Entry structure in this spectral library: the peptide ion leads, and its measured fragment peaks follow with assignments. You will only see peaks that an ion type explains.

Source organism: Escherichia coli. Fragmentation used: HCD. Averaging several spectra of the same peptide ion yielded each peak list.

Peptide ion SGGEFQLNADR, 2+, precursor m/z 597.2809
120.081 / 587 (F immonium)
145.062 / 241 (b(2))
175.120 / 624 (y(1))
202.083 / 559 (b(3))
244.094 / 203 (int. GGE)
290.147 / 101 (y(2))
303.132 / 138 (a(4))
313.115 / 141 (b(4)-H2O)
331.126 / 235 (b(4))
361.184 / 140 (y(3))
458.199 / 100 (y(4)-NH3)
475.227 / 673 (y(4))
588.314 / 999 (y(5))
699.341 / 239 (y(6)-NH3)
716.369 / 797 (y(6))
863.439 / 962 (y(7))
992.482 / 132 (y(8))
Chance of being right: 0.99

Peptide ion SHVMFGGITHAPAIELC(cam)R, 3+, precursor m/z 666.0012
175.119 / 336 (y(1))
181.110 / 35 (int. HA-CO)
185.129 / 43 (int. AI)
197.104 / 49 (a(2))
207.088 / 55 (b(2)-H2O)
209.105 / 50 (int. HA)
225.098 / 999 (b(2))
239.116 / 59 (int. TH)
306.156 / 35 (b(3)-H2O)
310.151 / 45 (int. THA)
324.166 / 482 (b(3))
448.235 / 57 (y(3))
602.276 / 43 (b(5))
716.328 / 60 (b(7))
761.403 / 43 (y(6))
858.450 / 958 (y(7))
912.443 / 67 (b(9)-H2O)
929.489 / 208 (y(8))
1066.545 / 219 (y(9))
Chance of being right: 0.99